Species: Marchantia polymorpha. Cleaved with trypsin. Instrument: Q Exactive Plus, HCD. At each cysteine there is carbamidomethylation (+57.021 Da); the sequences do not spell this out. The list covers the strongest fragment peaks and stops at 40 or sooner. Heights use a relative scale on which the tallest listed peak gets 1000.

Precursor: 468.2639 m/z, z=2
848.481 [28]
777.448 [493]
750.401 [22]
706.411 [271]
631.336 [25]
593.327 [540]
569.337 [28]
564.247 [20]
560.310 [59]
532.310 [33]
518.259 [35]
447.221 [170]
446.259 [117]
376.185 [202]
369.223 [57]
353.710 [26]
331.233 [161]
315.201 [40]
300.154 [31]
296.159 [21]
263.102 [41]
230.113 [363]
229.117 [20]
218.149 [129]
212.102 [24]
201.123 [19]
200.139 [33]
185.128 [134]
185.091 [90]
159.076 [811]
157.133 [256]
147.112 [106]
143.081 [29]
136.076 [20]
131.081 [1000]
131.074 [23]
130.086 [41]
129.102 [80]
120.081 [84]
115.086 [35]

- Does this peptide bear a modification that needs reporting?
  No reportable modification.

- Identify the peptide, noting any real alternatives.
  {"SAAIFDLAK": "confident"}

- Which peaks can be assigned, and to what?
  a2 131.08
b2 159.08
y5 593.33
y7 777.45
b3 230.11
y6 706.41
internal-AI-CO 157.13
internal-IFD 376.19
internal-AIFD 447.22
y3 331.23
internal-AI 185.13
y2 218.15
y4 446.26
y1 147.11
immonium F 120.08
y1-H2O 129.10
y1-NH3 130.09
internal-FD 263.10
internal-AA-CO 115.09
y2-H2O 200.14
internal-DLA 300.15
internal-AA 143.08
y8 848.48
y6++ 353.71
b3-H2O 212.10
internal-DL 229.12
y2-NH3 201.12

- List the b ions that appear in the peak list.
  b2 and b3.

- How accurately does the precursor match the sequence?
  Calc. m/z 468.2635, error +0.9 ppm.

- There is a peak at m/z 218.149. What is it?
  The peak at m/z 218.149 comes from y2, that is, the last 2 residues (AK), charge 1+.